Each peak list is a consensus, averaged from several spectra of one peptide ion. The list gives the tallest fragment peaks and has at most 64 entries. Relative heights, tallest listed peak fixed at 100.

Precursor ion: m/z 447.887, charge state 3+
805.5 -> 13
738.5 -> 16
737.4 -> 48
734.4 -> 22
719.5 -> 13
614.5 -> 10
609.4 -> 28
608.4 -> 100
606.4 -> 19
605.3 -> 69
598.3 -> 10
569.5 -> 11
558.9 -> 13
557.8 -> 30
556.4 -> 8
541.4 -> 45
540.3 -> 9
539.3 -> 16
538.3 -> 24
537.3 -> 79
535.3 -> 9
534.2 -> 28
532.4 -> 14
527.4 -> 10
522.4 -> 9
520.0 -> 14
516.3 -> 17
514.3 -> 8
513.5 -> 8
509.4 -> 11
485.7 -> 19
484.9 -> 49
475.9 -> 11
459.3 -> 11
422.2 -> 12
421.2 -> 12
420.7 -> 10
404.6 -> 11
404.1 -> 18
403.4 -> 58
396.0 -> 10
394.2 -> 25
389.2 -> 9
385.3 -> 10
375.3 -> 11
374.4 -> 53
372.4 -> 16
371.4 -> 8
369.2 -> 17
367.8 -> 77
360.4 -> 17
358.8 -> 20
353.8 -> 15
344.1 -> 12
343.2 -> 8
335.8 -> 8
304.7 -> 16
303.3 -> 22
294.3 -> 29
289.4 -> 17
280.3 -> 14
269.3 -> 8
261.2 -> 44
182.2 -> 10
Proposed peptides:
- M[+15.9949]RETAEAYLGGK	99%
Modified residues: oxidation on M1
Molecular formula: C56H92N16O20S
Calculated monoisotopic mass: 1340.6395 Da
Explained intensity: 63%
Bonds covered: 7 of 11
Taxon: Schizosaccharomyces pombe
What each peak is:
261.2 y3
303.3 b5^2+
304.7 y6^2+
367.8 b6^2+
369.2 y7^2+
374.4 y4
375.3 y4 M+1
403.4 b7^2+
484.9 b8^2+
516.3 b4-H2O
520.0 y10^2+
534.2 b4
535.3 b4 M+1
537.3 y5
538.3 y5 M+1
541.4 b9^2+
598.3 b11^2+ or y11^2+
605.3 b5
606.4 b5 M+1
608.4 y6
609.4 y6 M+1
734.4 b6
737.4 y7
738.5 y7 M+1

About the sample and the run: In terms of species, the sample is from Schizosaccharomyces pombe. Peptide fragmentation: CID. Fragment masses are of low resolution, good to about 0.5 m/z.